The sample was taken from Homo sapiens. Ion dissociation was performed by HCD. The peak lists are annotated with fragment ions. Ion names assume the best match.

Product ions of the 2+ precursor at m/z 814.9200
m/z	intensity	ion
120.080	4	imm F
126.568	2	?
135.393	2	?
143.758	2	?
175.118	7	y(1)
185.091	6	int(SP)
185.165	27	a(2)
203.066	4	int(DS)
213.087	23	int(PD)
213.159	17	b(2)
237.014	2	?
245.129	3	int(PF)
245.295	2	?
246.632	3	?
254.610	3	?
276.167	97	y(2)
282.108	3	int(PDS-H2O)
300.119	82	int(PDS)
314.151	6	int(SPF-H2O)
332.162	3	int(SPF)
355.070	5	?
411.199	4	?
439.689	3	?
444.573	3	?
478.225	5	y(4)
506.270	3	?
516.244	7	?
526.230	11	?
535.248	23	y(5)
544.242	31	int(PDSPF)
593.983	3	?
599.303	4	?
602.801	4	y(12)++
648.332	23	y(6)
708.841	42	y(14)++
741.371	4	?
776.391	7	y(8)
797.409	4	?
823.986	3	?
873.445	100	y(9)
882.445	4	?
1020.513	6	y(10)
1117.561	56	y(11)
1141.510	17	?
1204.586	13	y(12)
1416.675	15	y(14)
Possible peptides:
#1 IVPDSPFPGALGSDTR, probability 0.99
Modifications: none
Formula: C72H113N19O24
Calculated mass: 1627.8206 Da
Precursor mass error: +3.0 ppm
Intensity explained: 87%
Protein: Ubiquitin carboxyl-terminal hydrolase 10 (USP10, Q14694)
Organism: Homo sapiens
Neutral mass: 1627.825 Da
Order not fixed by the main ion series: I1-V2, P3-D4, G9-A10, S13-D14